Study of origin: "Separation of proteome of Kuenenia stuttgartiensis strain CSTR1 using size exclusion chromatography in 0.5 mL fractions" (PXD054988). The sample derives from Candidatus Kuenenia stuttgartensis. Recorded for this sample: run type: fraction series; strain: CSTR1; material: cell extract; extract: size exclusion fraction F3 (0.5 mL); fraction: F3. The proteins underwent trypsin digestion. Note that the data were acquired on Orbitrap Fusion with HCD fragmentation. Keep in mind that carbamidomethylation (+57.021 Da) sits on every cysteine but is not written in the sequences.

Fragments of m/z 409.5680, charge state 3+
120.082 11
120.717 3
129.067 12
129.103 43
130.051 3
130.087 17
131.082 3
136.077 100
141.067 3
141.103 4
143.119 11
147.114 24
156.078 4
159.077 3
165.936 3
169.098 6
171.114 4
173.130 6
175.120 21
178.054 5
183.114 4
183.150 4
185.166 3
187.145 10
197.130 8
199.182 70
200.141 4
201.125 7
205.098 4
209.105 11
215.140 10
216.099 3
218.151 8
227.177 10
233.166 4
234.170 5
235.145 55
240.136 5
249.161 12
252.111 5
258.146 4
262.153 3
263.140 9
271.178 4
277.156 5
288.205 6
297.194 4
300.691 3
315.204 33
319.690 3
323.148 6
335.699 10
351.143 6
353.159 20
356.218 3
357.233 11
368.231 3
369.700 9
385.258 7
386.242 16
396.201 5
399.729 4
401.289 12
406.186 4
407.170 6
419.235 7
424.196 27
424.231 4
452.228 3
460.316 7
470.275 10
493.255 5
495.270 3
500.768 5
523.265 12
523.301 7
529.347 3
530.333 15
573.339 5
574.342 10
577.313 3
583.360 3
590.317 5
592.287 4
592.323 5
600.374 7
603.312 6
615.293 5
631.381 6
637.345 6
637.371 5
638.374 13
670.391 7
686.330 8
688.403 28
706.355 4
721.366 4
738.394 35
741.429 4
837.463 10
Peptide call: LIYVTNHAPAK
Conf.: 0.99
Elemental formula: C57H91N15O15 | Calculated mass: 1225.6819 Da | Precursor error: +0.2 ppm | Share of listed intensity explained: 48% | Bonds covered: 9 of 10 | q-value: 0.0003 | Peptide ends: one end was not made by the enzyme | Residues whose order the peaks leave open: none
Annotation:
ion	m/z
y1	147.11
y2	218.15
y3	315.20
y4	386.24
y5	523.30
y5^2	262.15
y6	637.35
y7	738.39
y7^2	369.70
y8	837.46
y8^2	419.24
y9^2	500.77
b2	227.18
y1-18	129.10
y1-17	130.09
y2-18	200.14
y2-17	201.13
y3-18	297.19
y4-18	368.23
y7-17	721.37
a2	199.18
int(APA)	240.14
int(NHA)	323.15
int(TNH)	353.16
int(TNHA)	424.20
int(VTNH)	452.23
Imm-Y	136.08